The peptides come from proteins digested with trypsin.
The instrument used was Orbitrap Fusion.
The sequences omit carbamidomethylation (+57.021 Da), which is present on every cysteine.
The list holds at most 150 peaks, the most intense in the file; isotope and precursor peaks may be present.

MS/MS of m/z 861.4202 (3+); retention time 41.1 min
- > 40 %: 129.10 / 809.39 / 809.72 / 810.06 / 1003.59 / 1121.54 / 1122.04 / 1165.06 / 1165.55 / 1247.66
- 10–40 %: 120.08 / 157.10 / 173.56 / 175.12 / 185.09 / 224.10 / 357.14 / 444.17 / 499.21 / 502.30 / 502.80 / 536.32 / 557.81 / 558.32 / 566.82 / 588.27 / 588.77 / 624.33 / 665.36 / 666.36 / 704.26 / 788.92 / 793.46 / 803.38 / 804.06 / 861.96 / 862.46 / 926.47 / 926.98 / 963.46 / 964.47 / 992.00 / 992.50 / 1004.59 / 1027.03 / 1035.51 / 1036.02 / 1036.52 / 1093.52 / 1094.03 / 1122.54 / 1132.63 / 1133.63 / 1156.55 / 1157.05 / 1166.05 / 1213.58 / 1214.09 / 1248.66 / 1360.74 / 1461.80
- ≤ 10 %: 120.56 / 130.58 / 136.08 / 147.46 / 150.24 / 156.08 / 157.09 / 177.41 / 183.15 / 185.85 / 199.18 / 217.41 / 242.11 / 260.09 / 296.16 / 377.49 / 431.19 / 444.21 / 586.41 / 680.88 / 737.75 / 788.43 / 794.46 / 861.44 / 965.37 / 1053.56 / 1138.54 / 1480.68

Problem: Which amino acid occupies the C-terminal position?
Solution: Residue: arginine (R).

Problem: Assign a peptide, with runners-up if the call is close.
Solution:
1) GVPSGDSMEFNTLDEPIKETFLR (confidence 99%)

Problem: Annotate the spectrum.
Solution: 120.08 immonium F, 129.10 a2, 157.10 b2, 175.12 y1, 185.09 PS internal, 224.10 PSG-H2O internal, 242.11 PSG internal, 260.09 SGD internal, 357.14 PSGD internal, 444.17 PSGDS internal, 444.21 NTLD internal, 502.30 y8++, 502.80 y8++ M+1, 536.32 y4, 557.81 y9-H2O++, 558.32 y9-H2O++ M+1, 566.82 y9++, 624.33 y10++, 665.36 y5, 666.36 y5 M+1, 680.88 y11++, 788.43 y13++, 793.46 y6, 794.46 y6 M+1, 809.39 y21+++, 809.72 y21+++ M+1, 810.06 y21+++ M+2, 926.47 y15++, 926.98 y15++ M+1, 992.00 y16++, 992.50 y16++ M+1, 1003.59 y8, 1004.59 y8 M+1, 1035.51 y17++, 1036.02 y17++ M+1, 1036.52 y17++ M+2, 1121.54 y19++, 1122.04 y19++ M+1, 1122.54 y19++ M+2, 1132.63 y9, 1133.63 y9 M+1, 1156.55 y20-NH3++, 1157.05 y20-NH3++ M+1, 1165.06 y20++, 1165.55 y20++ M+1, 1166.05 y20++ M+2, 1213.58 y21++, 1214.09 y21++ M+1, 1247.66 y10, 1248.66 y10 M+1, 1360.74 y11, 1461.80 y12